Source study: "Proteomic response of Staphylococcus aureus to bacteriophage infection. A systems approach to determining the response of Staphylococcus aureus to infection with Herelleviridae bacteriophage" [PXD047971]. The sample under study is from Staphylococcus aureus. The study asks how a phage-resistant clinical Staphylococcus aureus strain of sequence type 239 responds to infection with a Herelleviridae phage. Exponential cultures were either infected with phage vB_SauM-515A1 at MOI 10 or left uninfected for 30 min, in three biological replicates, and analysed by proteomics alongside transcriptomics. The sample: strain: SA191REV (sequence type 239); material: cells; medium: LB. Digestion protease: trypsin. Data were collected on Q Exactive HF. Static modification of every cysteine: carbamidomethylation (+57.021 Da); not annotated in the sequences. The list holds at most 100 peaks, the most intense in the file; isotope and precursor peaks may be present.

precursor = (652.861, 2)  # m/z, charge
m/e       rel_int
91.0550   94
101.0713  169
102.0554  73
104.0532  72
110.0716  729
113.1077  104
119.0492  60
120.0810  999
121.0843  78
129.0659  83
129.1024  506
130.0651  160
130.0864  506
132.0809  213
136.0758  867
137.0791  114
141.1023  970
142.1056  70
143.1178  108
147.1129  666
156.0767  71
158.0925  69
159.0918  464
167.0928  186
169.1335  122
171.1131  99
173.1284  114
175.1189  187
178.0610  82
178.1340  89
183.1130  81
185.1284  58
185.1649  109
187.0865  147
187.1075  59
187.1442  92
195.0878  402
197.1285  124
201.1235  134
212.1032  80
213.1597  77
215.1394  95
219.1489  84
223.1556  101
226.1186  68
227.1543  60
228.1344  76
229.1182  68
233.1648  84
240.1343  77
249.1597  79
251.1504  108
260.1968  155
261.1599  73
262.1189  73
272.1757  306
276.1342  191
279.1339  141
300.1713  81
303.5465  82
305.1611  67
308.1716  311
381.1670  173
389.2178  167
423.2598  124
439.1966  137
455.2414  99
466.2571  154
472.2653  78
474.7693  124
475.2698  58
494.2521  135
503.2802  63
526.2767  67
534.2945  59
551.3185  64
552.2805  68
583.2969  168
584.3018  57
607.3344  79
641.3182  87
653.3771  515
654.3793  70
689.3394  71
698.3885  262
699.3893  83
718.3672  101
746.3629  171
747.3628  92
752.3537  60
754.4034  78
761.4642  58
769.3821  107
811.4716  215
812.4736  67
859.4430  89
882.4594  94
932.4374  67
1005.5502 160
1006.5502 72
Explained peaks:
101.07: Imm-Q
110.07: Imm-H
120.08: Imm-F
121.08: Imm-F M+1
129.10: y1-H2O
130.09: y1-NH3
136.08: Imm-Y
137.08: Imm-Y M+1
147.11: y1
159.09: Imm-W
167.09: int. GH-CO
195.09: int. GH
223.16: int. HL-CO
233.16: int. LF-CO
251.15: int. HL
260.20: y2
261.16: int. LF
272.18: a2
276.13: int. FQ
300.17: b2
308.17: int. GHL
381.17: int. WGH
389.22: int. LFQ
423.26: y3
439.20: int. FQY
455.24: int. GHLF
466.26: y7-NH3++
474.77: y7++
475.27: y7++ M+1
494.25: b4
503.28: y8++
526.28: int. HLFQ
534.29: y4-NH3
551.32: y4
552.28: int. LFQY
607.33: b5
698.39: y5
699.39: y5 M+1
754.40: b6
811.47: y6
812.47: y6 M+1
882.46: b7
1005.55: y8
1006.55: y8 M+1
Best hit: IWGHLFQYIK (99%)
PTMs: none | Formula: C66H93N15O13 | Explained intensity: 60% | Bond coverage: 8 of 9 | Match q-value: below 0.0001 | Observed mass: 1303.707 Da